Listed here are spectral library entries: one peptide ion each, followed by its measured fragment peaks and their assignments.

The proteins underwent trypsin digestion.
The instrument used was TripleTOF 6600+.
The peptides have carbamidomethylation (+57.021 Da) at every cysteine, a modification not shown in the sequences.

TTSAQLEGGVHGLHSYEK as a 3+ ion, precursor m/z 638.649
112.08	5	?
136.08	5	immonium Y
157.10	5	internal GV
159.07	5	?
175.11	21	a2
185.09	8	b2-H2O
185.13	3	?
201.12	11	?
203.10	13	b2
243.11	3	?
266.13	3	?
266.16	3	?
272.12	13	b3-H2O
287.13	5	internal SAQ
361.18	5	?
379.20	5	?
385.18	3	?
385.22	3	?
535.28	5	y9²⁺
561.23	5	?
579.24	8	?
592.28	5	?
601.26	5	?
602.33	5	?
608.29	5	?
616.78	11	?
617.97	11	?
626.65	13	?
656.81	8	y12²⁺
713.35	21	y13²⁺
777.37	11	y14²⁺
812.44	8	?
812.90	11	y15²⁺
813.41	8	?
833.41	7	y7
856.42	100	y16²⁺
875.41	4	b17-H2O²⁺
875.49	3	?
882.34	3	?
882.41	4	?
897.95	5	y17-H2O²⁺
970.46	5	y8
1040.46	2	?
1049.54	3	?
1049.60	3	?
1069.55	5	y9
1098.63	2	?
1100.53	2	?
1126.56	8	y10
1183.56	3	y11
1183.63	3	?
1262.27	2	?
1295.64	2	?
1312.63	5	y12
1313.66	2	?
1425.68	6	y13
1693.82	5	y16-H2O
Estimated confidence: 0.99